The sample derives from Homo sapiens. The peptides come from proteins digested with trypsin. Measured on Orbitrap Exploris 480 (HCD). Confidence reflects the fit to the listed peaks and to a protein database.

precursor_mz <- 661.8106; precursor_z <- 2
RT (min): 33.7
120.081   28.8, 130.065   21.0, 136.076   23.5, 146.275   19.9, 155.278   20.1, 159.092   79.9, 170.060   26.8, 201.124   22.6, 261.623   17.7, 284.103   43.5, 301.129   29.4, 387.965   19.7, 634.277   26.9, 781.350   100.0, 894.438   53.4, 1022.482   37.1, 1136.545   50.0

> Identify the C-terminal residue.
Arginine, i.e. R.

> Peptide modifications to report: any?
No modifications to list.

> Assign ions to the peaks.
y5 634.277, y6 +F 781.350, y7 +I 894.438, y8 +Q 1022.482, y9 +N 1136.545, b2 +WN 301.129, b2-NH3 284.103, F immonium 120.081, W immonium 159.092

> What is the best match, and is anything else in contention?
WNQIFSENER
ID confidence: confident

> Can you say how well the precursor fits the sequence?
Error in ppm: +1.2 (calculated m/z 661.8098).

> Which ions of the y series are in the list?
y5, y6, y7, y8 and y9.